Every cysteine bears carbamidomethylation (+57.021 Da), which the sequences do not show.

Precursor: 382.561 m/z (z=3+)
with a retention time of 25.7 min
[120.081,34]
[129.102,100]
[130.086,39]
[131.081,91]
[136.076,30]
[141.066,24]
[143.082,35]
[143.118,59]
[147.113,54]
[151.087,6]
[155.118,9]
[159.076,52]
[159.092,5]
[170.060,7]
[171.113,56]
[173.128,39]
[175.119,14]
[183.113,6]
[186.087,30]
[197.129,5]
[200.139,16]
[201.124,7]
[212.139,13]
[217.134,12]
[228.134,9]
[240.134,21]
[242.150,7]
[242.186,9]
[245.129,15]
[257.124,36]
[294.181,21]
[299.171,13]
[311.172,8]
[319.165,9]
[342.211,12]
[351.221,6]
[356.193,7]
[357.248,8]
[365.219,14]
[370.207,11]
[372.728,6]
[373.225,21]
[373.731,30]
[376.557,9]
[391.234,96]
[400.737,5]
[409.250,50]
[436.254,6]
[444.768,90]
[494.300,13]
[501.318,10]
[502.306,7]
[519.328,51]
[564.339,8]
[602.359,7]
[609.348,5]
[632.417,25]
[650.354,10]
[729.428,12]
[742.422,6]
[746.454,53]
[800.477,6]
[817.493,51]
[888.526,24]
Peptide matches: {"GTVAANIKPFK": "50%", "GTVAANLKPFK": "50%"}
Fragment matches (top candidate):
m/z 120.08: imm. F
m/z 129.10: y1-H2O
m/z 130.09: y1-NH3
m/z 131.08: a2
m/z 141.07: b2-H2O
m/z 143.08: internal AA
m/z 143.12: internal VA-CO
m/z 147.11: y1
m/z 159.08: b2
m/z 171.11: internal VA
m/z 173.13: internal TV-CO
m/z 183.11: internal TV-H2O
m/z 186.09: internal AN
m/z 200.14: internal NI-CO
m/z 201.12: internal TV
m/z 217.13: internal PF-CO
m/z 228.13: internal NI
m/z 240.13: b3-H2O
m/z 242.15: internal VAA
m/z 242.19: internal IK
m/z 245.13: internal PF
m/z 257.12: internal AAN
m/z 294.18: y2
m/z 299.17: internal ANI
m/z 311.17: b4-H2O
m/z 356.19: internal VAAN
m/z 365.22: y6-NH3++
m/z 370.21: internal AANI
m/z 373.23: y3-H2O
m/z 373.73: y6++
m/z 376.56: precursor-H2O+++
m/z 391.23: y3
m/z 400.74: y7-NH3++
m/z 409.25: y7++
m/z 436.25: y8-NH3++
m/z 444.77: y8++
m/z 494.30: y9++
m/z 501.32: y4-H2O
m/z 502.31: y4-NH3
m/z 519.33: y4
m/z 632.42: y5
m/z 729.43: y6-NH3
m/z 746.45: y6
m/z 817.49: y7
m/z 888.53: y8

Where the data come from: Digest: trypsin. How were the spectra acquired? On Q Exactive HF, using HCD.